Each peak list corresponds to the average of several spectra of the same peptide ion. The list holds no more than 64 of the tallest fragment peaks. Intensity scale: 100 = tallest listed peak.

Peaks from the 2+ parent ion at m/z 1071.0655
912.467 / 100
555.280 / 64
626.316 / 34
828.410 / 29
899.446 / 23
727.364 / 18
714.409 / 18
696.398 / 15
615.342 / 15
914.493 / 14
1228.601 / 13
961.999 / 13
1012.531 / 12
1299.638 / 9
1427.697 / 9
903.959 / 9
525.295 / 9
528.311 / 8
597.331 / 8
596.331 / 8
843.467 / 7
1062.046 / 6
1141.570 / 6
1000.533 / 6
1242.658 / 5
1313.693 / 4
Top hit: AFVPLSVQASELATTAPDAPR
P(correct): 99%
Mods: none | Chemical formula: C95H153N25O31 | Monoisotopic mass: 2140.1164 Da | Explained intensity: 95% | Backbone bonds with an ion: 14 of 20
Peak assignments:
912.467 / 100 [y18++]
555.280 / 64 [y5]
626.316 / 34 [y6]
828.410 / 29 [y8]
899.446 / 23 [y9]
727.364 / 18 [y7]
714.409 / 18 [b7]
696.398 / 15 [b7-H2O]
615.342 / 15 [b6]
914.493 / 14 [n/a]
1228.601 / 13 [y12]
961.999 / 13 [y19++]
1012.531 / 12 [y10]
1299.638 / 9 [y13]
1427.697 / 9 [y14]
903.959 / 9 [y18-NH3++]
525.295 / 9 [internal PLSVQ]
528.311 / 8 [b5]
597.331 / 8 [b6-H2O]
596.331 / 8 [internal PLSVQA]
843.467 / 7 [n/a]
1062.046 / 6 [prec-H2O++]
1141.570 / 6 [y11]
1000.533 / 6 [b10]
1242.658 / 5 [b12]
1313.693 / 4 [b13]

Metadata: The sample under study is from Zea mays. The technique used to fragment the peptides was CID.